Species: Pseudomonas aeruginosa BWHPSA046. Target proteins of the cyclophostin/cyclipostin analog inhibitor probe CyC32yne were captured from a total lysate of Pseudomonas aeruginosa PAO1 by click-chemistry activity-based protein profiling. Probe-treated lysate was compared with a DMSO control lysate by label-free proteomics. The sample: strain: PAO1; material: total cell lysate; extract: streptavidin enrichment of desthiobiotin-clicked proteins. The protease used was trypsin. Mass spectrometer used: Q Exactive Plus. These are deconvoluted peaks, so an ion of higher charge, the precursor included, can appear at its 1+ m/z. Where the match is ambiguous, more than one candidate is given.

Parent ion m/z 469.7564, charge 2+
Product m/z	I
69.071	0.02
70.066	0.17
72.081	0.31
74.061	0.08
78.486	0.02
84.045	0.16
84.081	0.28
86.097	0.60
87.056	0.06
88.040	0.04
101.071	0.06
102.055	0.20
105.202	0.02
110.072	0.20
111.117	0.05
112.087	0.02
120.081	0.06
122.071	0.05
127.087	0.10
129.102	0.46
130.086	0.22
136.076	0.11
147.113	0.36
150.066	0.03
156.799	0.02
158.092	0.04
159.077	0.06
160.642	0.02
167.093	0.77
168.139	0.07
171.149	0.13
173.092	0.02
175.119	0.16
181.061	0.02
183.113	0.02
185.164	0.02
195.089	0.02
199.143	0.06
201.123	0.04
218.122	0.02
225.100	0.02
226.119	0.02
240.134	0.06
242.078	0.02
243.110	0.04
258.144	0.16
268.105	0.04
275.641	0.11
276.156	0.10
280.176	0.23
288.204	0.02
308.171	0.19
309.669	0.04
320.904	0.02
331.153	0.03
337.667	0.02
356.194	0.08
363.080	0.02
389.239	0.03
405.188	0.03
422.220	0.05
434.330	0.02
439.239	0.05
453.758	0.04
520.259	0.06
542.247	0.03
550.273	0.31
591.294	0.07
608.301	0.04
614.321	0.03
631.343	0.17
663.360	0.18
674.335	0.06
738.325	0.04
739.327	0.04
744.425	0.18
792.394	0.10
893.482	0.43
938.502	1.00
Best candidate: H[Carbamidomethyl]INQLEK
Posterior probability: 70%
Other possibilities: [Carbamidomethyl]-HINQLEK, 15%
Protein's organism: Pseudomonas aeruginosa; Precursor neutral mass: 937.498 Da
Fragment ions (first sequence): 147.113 (y1) | 276.156 (y2) | 389.239 (y3) | 631.343 (y5) | 744.425 (y6) | 308.171 (b2) | 422.220 (b3) | 550.273 (b4) | 275.641 (b4++) | 663.360 (b5) | 792.394 (b6) | 129.102 (y1-H2O) | 130.086 (y1-NH3) | 258.144 (y2-H2O) | 614.321 (y5-NH3) | 405.188 (b3-NH3) | 167.093 (a1) | 280.176 (a2) | 938.502 (precursor) | 243.110 (NQ internal) | 356.194 (INQ internal) | 84.045 (imm E-H2O) | 84.081 (imm K-NH3) | 86.097 (imm L/I) | 87.056 (imm N) | 101.071 (imm Q) | 102.055 (imm E) | 110.072 (imm H)